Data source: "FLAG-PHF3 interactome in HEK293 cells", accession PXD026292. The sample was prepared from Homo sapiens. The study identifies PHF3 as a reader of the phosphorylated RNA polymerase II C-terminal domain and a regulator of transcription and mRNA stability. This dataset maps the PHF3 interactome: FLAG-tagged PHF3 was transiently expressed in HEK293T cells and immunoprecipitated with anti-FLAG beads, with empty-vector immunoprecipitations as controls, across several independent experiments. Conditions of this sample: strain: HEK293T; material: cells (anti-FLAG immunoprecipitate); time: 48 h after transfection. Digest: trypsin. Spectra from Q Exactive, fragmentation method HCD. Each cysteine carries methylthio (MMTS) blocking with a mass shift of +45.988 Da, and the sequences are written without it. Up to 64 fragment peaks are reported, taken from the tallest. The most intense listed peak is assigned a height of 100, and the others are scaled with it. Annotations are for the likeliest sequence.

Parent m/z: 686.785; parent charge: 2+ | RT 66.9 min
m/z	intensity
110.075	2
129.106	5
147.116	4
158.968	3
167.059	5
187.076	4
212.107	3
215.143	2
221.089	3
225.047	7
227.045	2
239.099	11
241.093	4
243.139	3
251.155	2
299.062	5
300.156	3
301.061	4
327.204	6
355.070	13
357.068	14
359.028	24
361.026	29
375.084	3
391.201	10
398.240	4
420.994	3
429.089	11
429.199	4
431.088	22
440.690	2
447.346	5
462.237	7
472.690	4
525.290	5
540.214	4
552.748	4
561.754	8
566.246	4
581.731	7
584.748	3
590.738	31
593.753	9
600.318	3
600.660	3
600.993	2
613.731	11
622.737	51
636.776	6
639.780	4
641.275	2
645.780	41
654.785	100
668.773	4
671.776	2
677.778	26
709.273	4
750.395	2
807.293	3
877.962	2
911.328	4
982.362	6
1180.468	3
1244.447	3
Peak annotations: 300.16: b3, 327.20: y3-CH4SO, 391.20: y3, 398.24: y4-CH4SO, 429.20: b4, 440.69: y8-CH4SO(2+), 462.24: y4, 472.69: y8(2+), 561.75: y10-CH4SO(2+), 584.75: y10-H2O(2+), 593.75: y10(2+), 654.79: parent-CH4SO(2+), 677.78: parent-H2O(2+), 709.27: b6, 911.33: b8, 982.36: b9
Candidate: GEIEIESDAPM(ox)K + a calcium ion in place of two protons (+37.947 Da) (site open)
Confidence: tentative
Precursor neutral mass: 1371.555 Da